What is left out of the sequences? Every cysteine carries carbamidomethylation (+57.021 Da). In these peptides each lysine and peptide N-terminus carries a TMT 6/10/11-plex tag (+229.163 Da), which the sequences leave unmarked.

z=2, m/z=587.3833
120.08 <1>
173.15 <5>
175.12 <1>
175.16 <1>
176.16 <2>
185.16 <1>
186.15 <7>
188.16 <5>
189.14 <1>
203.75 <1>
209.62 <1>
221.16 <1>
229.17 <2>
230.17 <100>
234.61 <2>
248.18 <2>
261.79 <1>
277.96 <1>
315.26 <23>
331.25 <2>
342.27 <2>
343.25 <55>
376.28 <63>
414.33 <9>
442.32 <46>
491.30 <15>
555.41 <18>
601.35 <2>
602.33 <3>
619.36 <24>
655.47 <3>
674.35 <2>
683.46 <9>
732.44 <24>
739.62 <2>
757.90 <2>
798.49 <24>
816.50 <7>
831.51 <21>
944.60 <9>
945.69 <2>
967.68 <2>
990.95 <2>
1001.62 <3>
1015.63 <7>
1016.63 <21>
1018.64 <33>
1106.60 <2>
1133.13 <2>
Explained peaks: 376.28 (y1 +K); 491.30 (y2 +D); 619.36 (y4 +AG); 732.44 (y5 +L); 831.51 (y6 +V); 343.25 (b1 +L); 442.32 (b2 +V); 555.41 (b3 +L); 683.46 (b5 +AG); 798.49 (b6 +D); 601.35 (y4-H2O); 602.33 (y4-NH3); 315.26 (a1); 414.33 (a2); 655.47 (a5); 230.17 (cleaved tag)
ID: LVLAGDK
Chance of being right: 0.75

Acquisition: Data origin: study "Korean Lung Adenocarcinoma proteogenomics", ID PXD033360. Sample from Homo sapiens. Sample conditions: material: lung tissue; clinical group: never-smoker lung adenocarcinoma without EGFR or ALK alteration; extract: tryptic peptides, high-pH reversed-phase fraction, global proteome; fraction: 16. Digestion of the proteins employed trypsin. The peptide ions were fragmented by HCD; the mass spectrometer was Q Exactive.